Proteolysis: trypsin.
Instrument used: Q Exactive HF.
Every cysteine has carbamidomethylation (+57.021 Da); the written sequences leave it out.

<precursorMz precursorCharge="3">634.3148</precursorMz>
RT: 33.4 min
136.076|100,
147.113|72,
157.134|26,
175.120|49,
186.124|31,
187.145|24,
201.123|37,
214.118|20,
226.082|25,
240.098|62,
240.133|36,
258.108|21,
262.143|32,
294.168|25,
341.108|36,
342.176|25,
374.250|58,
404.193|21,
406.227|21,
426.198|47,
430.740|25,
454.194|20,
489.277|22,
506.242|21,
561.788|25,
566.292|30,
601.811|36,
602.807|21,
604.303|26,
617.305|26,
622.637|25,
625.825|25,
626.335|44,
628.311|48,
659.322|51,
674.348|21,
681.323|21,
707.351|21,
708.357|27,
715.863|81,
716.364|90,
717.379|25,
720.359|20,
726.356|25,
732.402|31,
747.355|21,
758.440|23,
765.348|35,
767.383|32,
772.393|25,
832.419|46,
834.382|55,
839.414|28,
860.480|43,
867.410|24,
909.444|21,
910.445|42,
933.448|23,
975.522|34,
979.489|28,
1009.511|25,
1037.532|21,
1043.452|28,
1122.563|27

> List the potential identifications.
QNDILDANGKDLDDARK [very strong, 99%]

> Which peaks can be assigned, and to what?
y(1) at 147.113, y(3) at 374.250, y(4) at 489.277, y(5) at 604.303, y(7) at 832.419, y(10)²⁺ at 566.292, y(11)²⁺ at 601.811, y(12)²⁺ at 659.322, y(13)²⁺ at 715.863, y(13)-NH3²⁺ at 707.351, b(2)-NH3 at 226.082, b(3)-NH3 at 341.108, b(4)-NH3 at 454.194, b(6)-H2O at 681.323, p-H2O³⁺ at 628.311, y(13)²⁺ isotope at 716.364

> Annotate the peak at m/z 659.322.
m/z 659.322 is due to y(12)²⁺, that is, the last 12 residues (DANGKDLDDARK), charge 2+.